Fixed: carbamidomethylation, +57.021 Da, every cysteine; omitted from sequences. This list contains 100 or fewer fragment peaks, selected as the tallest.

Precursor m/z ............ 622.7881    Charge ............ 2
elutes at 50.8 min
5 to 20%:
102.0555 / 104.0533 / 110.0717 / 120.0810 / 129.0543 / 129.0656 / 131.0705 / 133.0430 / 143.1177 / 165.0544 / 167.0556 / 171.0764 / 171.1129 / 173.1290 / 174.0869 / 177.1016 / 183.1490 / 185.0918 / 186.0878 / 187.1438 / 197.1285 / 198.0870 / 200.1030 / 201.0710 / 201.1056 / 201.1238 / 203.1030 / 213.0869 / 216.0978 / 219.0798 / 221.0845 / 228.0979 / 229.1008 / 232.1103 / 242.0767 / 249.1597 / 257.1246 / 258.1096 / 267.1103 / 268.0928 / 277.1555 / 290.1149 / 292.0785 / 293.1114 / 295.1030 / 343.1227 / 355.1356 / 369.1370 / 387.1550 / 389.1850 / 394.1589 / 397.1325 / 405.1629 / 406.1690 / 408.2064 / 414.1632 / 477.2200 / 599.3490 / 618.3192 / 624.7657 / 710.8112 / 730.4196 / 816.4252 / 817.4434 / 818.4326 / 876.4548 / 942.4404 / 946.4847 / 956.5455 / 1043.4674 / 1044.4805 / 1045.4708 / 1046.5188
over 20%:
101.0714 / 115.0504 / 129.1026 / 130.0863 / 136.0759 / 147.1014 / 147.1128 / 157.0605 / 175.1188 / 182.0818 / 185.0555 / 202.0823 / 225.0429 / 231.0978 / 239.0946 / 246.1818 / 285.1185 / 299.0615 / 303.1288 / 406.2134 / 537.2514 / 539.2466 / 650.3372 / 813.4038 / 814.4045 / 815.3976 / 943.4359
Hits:
#1 SNTEYIMCVK | 0.99
Elemental formula: C52H85N13O18S2; Calculated monoisotopic mass: 1243.5577 Da; Explained intensity: 34%; Cleavages seen: 8 of 9; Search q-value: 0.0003; From protein: Fibronectin type-III domain-containing protein (CHLRE_08g383101v5, A0A2K3DI75)
Annotated peaks: 147.1128 -> y1+ | 246.1818 -> y2+ | 406.2134 -> y3+ | 537.2514 -> y4+ | 650.3372 -> y5+ | 813.4038 -> y6+ | 942.4404 -> y7+ | 202.0823 -> b2+ | 303.1288 -> b3+ | 129.1026 -> y1-H2O+ | 130.0863 -> y1-NH3+ | 389.1850 -> y3-NH3+ | 185.0555 -> b2-NH3+ | 285.1185 -> b3-H2O+ | 414.1632 -> b4-H2O+ | 174.0869 -> a2+ | 394.1589 -> int. TEY | 405.1629 -> int. IMC | 102.0555 -> imm E | 104.0533 -> imm M | 133.0430 -> imm C(cam) | 136.0759 -> imm Y

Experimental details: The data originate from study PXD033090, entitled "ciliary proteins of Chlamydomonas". The sample was sourced from Chlamydomonas reinhardtii. Sample details: strain: 21gr (CC-1690, mt+); genotype: wild type; material: cilia. Cleavage enzyme: trypsin. MS2 spectra: HCD, acquired on Q Exactive HF.